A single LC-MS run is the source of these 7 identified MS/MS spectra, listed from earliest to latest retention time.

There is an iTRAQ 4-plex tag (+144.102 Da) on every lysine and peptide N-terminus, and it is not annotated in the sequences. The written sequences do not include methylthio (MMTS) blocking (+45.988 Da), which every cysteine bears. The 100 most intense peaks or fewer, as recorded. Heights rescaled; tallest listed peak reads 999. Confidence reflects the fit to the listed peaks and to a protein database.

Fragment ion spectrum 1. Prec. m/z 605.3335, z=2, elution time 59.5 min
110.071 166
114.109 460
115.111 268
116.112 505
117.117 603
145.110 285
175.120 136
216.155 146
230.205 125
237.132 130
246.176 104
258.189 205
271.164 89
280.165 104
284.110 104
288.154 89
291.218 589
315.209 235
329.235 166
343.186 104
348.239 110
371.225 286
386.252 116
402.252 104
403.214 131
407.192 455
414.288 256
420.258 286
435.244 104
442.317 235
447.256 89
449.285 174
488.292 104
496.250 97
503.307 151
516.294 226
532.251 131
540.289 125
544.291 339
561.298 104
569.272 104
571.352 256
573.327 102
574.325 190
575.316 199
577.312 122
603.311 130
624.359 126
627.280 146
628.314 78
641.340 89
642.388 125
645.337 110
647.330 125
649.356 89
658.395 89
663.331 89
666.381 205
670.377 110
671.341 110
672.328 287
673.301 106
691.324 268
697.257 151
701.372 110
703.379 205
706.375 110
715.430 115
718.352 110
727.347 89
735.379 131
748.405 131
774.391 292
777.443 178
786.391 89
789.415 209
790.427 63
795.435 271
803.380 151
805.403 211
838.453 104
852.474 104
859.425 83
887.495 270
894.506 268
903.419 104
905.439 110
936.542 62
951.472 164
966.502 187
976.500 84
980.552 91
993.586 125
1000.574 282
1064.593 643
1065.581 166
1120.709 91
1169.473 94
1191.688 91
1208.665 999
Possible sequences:
* VNADFVEK - highly likely
PTMs: only the fixed ones
Monoisotopic mass: 1208.6645 Da
Protein's organism: Acidithiobacillus ferrooxidans
Order taken from the database: A3-D4, F5-V6
Assigned peaks:
ion	m/z
y1	291.218
y2	420.258
y4	666.381
y6	852.474
y7	966.502
b4	544.291
y2-H2O	402.252
y4-NH3	649.356
a4	516.294
whole tag	145.110
tag reporter	114.109
tag reporter	115.111
tag reporter	116.112
tag reporter	117.117

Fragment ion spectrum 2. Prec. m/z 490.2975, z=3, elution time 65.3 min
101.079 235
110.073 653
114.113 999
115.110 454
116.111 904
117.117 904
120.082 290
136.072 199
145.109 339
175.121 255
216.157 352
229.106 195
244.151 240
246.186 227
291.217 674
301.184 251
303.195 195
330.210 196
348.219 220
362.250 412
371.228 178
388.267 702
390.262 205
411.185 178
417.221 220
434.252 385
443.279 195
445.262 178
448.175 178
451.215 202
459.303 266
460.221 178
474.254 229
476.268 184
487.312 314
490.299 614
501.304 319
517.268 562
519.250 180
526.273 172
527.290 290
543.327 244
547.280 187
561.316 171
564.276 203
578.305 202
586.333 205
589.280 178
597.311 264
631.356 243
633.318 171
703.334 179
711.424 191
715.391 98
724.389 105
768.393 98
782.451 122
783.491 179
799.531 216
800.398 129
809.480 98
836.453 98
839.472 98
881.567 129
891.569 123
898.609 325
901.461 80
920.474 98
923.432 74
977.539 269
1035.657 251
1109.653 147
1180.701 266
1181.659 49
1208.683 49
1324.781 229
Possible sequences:
* AAFHVALRAPK - almost certain
PTMs: only the fixed ones
Monoisotopic mass: 1467.8918 Da
Protein's organism: Acidithiobacillus ferrooxidans
Order taken from the database: A1-F3, A6-R8
Assigned peaks:
ion	m/z
y1	291.217
y2	388.267
y3	459.303
y6	799.531
y7	898.609
y8	1035.657
b3	434.252
y7-NH3	881.567
imm H	110.073
imm F	120.082
whole tag	145.109
tag reporter	114.113
tag reporter	115.110
tag reporter	116.111
tag reporter	117.117

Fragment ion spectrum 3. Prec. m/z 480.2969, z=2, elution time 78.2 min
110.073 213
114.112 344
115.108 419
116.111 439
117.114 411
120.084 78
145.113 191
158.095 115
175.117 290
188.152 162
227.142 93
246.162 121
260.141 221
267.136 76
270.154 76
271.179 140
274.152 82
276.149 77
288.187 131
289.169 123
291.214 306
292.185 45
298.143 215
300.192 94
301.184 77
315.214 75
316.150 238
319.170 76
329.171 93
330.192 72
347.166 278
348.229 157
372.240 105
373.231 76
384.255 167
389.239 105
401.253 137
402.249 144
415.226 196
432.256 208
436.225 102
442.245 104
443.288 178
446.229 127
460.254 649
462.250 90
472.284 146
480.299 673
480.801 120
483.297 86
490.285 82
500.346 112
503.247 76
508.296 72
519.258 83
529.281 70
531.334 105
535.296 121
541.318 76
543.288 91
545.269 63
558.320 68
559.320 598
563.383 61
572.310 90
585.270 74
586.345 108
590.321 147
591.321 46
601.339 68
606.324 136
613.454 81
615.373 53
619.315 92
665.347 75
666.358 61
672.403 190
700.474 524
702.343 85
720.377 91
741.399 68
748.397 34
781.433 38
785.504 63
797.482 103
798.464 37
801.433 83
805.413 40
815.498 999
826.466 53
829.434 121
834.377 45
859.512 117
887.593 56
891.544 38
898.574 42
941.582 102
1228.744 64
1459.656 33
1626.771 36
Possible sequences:
* DSLVLLR - almost certain
PTMs: only the fixed ones
Monoisotopic mass: 958.5933 Da
Protein's organism: Acidithiobacillus ferrooxidans
Order taken from the database: none
Assigned peaks:
ion	m/z
y1	175.117
y4	500.346
y6	700.474
b1	260.141
b2	347.166
b3	460.254
b4	559.320
b5	672.403
b6	785.504
y1-NH3	158.095
y2-NH3	271.179
y3-NH3	384.255
b3-H2O	442.245
b4-H2O	541.318
a2	319.170
a3	432.256
internal SLV	300.192
tag reporter	114.112
tag reporter	115.108
tag reporter	116.111
tag reporter	117.114

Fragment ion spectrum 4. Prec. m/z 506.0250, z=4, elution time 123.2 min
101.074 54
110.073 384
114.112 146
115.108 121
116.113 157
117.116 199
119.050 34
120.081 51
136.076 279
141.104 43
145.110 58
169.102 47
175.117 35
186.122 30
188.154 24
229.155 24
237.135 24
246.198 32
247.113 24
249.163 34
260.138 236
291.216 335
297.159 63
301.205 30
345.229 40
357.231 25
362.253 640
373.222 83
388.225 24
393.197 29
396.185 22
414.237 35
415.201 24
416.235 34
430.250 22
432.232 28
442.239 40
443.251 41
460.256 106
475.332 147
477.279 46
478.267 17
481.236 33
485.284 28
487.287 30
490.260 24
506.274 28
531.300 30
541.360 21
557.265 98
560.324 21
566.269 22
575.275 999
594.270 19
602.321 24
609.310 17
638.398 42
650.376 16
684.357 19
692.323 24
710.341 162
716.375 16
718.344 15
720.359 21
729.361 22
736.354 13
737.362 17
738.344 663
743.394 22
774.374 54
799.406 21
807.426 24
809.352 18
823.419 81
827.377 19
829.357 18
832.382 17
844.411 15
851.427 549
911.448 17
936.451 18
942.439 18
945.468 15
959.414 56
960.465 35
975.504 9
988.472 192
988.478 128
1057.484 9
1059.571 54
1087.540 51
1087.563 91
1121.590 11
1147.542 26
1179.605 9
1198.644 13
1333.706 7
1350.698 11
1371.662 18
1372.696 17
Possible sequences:
* DISDYLHVPAQYLAK - almost certain
PTMs: only the fixed ones
Monoisotopic mass: 2020.0873 Da
Order taken from the database: P9-Q11
Assigned peaks:
ion	m/z
y1	291.216
y2	362.253
y3	475.332
y4	638.398
b1	260.138
b2	373.222
b3	460.256
b4	575.275
b5	738.344
b6	851.427
b7	988.478
b8	1087.563
b3-H2O	442.239
b4-H2O	557.265
a2	345.229
internal HV	237.135
internal PAQ	297.159
imm H	110.073
imm Y	136.076
whole tag	145.110
tag reporter	114.112
tag reporter	115.108
tag reporter	116.113
tag reporter	117.116

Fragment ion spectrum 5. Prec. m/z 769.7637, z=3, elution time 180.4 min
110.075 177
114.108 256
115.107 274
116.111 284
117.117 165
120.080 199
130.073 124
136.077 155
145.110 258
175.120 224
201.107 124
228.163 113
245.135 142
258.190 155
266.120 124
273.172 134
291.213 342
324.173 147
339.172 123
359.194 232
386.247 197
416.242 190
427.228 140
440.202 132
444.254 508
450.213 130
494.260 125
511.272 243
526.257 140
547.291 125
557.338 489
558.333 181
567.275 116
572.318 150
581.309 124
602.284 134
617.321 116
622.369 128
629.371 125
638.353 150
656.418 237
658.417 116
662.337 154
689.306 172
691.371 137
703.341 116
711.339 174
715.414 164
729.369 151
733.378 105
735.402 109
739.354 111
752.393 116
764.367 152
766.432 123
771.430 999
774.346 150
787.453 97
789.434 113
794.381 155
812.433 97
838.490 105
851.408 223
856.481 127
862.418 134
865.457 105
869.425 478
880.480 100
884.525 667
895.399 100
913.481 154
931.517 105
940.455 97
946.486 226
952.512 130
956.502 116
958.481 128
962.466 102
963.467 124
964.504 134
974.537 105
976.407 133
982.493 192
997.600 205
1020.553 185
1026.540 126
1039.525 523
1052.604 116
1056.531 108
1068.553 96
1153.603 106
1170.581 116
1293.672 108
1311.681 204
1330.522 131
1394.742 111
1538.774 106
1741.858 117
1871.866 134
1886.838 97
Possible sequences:
* LGELVDLIGTIGLGTAEHQAR - almost certain
PTMs: only the fixed ones
Monoisotopic mass: 2306.2716 Da
Order taken from the database: G2-E3, G9-I11, G14-T15, A16-E17, H18-A20
Assigned peaks:
ion	m/z
y1	175.120
y4	511.272
y6	711.339
y8	869.425
y9	982.493
y10	1039.525
b1	258.190
b3	444.254
b4	557.338
b5	656.418
b6	771.430
b7	884.525
b8	997.600
y7-H2O	794.381
y8-H2O	851.408
y9-H2O	964.504
y13-NH3	1293.672
whole tag	145.110
tag reporter	114.108
tag reporter	115.107
tag reporter	116.111
tag reporter	117.117

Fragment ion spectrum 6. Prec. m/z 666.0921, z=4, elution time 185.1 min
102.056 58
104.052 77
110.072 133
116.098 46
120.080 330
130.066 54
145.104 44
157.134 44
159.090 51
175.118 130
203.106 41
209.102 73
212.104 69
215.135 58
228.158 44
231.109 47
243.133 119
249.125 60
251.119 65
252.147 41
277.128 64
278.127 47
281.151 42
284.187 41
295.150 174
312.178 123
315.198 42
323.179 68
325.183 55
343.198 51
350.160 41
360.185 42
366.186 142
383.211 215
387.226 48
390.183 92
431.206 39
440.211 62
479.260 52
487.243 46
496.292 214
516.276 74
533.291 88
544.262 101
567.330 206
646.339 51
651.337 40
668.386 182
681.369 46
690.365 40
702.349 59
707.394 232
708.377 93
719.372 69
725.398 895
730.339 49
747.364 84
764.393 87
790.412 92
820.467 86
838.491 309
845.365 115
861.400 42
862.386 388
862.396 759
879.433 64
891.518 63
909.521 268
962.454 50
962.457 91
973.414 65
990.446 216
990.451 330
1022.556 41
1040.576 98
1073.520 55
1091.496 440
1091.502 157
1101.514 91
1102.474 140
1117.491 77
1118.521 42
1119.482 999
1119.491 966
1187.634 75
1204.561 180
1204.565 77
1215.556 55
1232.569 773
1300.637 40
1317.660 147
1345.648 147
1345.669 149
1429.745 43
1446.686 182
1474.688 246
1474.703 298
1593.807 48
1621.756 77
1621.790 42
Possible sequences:
* RMEWDQEILEFMAIGTAIAHR - almost certain
PTMs: only the fixed ones
Monoisotopic mass: 2660.3325 Da
Protein's organism: Acidithiobacillus ferrooxidans
Order taken from the database: R1-E3
Assigned peaks:
ion	m/z
y1	175.118
y2	312.178
y3	383.211
y4	496.292
y5	567.330
y6	668.386
y7	725.398
y8	838.491
y9	909.521
y10	1040.576
y11	1187.634
y13	1429.745
b3 2+	281.151
b4	747.364
b5	862.396
b6	990.451
b7	1119.491
b8	1232.569
b9	1345.669
b10	1474.703
b11	1621.790
y2-NH3	295.150
y3-NH3	366.186
y7-H2O	707.394
y7-NH3	708.377
y8-H2O	820.467
y9-H2O	891.518
y10-H2O	1022.556
b3-NH3	544.262
b4-NH3	730.339
b5-NH3	845.365
b6-NH3	973.414
b7-NH3	1102.474
b8-NH3	1215.556
a3	533.291
a4	719.372
a6	962.457
a7	1091.502
a9	1317.660
internal AH	209.102
internal EI	243.133
internal AIGT	343.198
imm E	102.056
imm M	104.052
imm H	110.072
imm F	120.080
imm W	159.090

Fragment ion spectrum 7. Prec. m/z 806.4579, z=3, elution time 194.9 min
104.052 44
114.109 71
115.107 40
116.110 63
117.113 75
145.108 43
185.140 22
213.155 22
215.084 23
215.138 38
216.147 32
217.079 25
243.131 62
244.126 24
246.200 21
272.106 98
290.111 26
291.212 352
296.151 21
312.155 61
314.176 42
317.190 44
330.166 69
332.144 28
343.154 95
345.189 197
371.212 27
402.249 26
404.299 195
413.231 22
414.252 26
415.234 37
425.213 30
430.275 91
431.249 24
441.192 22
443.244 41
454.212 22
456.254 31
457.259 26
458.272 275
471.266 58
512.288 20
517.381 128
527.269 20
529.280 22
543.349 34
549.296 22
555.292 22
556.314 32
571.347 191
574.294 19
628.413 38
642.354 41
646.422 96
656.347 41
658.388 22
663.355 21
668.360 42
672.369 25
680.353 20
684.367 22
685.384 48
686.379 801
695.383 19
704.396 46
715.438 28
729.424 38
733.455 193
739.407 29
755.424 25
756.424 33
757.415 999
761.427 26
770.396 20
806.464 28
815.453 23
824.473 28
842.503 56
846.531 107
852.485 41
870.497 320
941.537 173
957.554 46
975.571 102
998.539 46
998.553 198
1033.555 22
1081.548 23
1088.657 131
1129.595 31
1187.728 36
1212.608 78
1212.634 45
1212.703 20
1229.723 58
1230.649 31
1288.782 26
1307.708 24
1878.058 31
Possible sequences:
* AEILDAIAGMTVLELSELIK - almost certain
PTMs: only the fixed ones
Monoisotopic mass: 2416.3742 Da
Protein's organism: Acidithiobacillus ferrooxidans
Order taken from the database: none
Assigned peaks:
ion	m/z
y1	291.212
y2	404.299
y3	517.381
y4	646.422
y5	733.455
y6	846.531
y7	975.571
y8	1088.657
y9	1187.728
y10	1288.782
b1	216.147
b2	345.189
b3	458.272
b4	571.347
b5	686.379
b6	757.415
b7	870.497
b8	941.537
b9	998.553
b10	1129.595
b11	1230.649
y4-H2O	628.413
y5-H2O	715.438
y7-H2O	957.554
b5-H2O	668.360
b6-H2O	739.407
b7-H2O	852.485
b11-H2O	1212.634
a2	317.190
a3	430.275
a5	658.388
a6	729.424
a7	842.503
precursor 3+	806.464
internal EI-CO	215.138
internal SE	217.079
internal EI	243.131
internal ELS-H2O	312.155
internal ELS	330.166
internal TVLE	443.244
imm M	104.052
whole tag	145.108
tag reporter	114.109
tag reporter	115.107
tag reporter	116.110
tag reporter	117.113

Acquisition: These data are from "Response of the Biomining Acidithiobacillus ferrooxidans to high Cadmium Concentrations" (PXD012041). Sample source (organism): Acidithiobacillus ferrooxidans ATCC 53993. Experimental condition: strain: ATCC 53993; material: cells; itraq mix: control (114), adapted to 100 mM CdSO4 (115), 60 min shock in 75 mM CdSO4 (116). Enzyme used for proteolysis: trypsin. The instrument was TripleTOF 5600.